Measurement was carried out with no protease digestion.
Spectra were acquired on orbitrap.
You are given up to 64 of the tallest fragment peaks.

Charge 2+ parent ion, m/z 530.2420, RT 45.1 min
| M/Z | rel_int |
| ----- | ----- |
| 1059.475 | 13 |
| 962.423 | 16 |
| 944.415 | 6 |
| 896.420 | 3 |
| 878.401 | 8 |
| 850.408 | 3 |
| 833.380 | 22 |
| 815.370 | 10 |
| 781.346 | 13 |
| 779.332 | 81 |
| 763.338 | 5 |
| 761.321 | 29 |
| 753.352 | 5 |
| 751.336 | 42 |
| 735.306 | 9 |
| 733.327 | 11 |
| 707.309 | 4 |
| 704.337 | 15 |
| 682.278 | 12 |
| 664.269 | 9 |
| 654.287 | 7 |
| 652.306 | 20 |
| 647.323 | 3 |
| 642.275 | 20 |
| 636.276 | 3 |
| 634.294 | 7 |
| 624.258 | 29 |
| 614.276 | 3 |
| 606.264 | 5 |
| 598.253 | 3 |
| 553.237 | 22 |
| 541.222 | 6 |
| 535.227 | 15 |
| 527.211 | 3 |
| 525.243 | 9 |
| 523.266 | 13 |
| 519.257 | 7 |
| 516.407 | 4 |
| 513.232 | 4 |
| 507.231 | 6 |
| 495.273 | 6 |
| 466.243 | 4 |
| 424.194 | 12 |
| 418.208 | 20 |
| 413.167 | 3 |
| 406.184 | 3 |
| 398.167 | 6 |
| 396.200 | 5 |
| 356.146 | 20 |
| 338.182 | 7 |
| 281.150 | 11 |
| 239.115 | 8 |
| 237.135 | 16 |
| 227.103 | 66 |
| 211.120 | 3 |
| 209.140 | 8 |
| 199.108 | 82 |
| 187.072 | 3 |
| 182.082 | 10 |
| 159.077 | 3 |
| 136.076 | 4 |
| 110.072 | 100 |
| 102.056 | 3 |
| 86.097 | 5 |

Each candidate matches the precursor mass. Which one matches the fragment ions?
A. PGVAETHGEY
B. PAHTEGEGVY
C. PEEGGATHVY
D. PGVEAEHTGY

Select C (PEEGGATHVY). Series b and y, matched ions: 4 for A, 5 for B, 14 for C and 3 for D.

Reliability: 99%
Fragment assignments: 110.07 (imm(H)); 199.11 (a2); 779.33 (b8); 227.10 (b2); 751.34 (a8); 624.26 (b7-18); 761.32 (b8-18); 833.38 (y8); 356.15 (b3); 418.21 (y3); 642.28 (b7); 237.14 (int(HV)); 962.42 (y9); 704.34 (y7); 1059.48 (p); 281.15 (y2); 182.08 (y1); 815.37 (y8-18); 878.40 (b9); 209.14 (int(HV-28)); 239.12 (int(TH)); 519.26 (y4); 338.18 (int(THV)); 944.42 (y9-18); 541.22 (b6); 513.23 (a6); 136.08 (imm(Y)); 413.17 (b4); 211.12 (int(TH-28)); 614.28 (a7); 102.06 (imm(E)); 187.07 (int(EG)); 850.41 (a9); 159.08 (int(EG-28))